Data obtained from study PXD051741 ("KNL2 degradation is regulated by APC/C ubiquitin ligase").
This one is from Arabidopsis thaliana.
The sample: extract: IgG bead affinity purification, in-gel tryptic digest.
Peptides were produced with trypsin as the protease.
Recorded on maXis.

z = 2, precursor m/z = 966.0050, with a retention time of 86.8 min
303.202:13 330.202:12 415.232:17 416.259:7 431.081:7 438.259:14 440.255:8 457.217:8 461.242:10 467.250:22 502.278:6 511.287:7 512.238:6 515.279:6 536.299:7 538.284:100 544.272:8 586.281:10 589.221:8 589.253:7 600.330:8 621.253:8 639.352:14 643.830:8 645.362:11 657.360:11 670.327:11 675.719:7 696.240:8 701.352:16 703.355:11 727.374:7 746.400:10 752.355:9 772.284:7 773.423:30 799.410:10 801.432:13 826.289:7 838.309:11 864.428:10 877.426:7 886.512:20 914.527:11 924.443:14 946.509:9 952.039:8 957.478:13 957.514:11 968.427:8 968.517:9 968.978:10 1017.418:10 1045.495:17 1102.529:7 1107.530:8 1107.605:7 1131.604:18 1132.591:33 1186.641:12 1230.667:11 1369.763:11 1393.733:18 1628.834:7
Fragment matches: 416.26 [y3 +LQR] | 645.36 [y5 +TQ] | 773.42 [y6 +Q] | 886.51 [y7 +L] | 1131.60 [y9 +NM] | 1230.67 [y10 +V] | 1393.73 [y11 +Y] | 467.25 [b4] | 538.28 [b5 +A] | 701.35 [b6 +Y] | 1045.50 [b9 +VNM] | 1628.83 [b14] | 957.48 [prec-NH3^2]
Call: [Gln->pyro-Glu]-QELLAYVNMLQTQLQR - almost certain, 99%
Elemental formula: C85H139N23O26S
Monoisotopic mass: 1929.9982 Da
Explained intensity: 37%
Precursor neutral mass: 1929.995 Da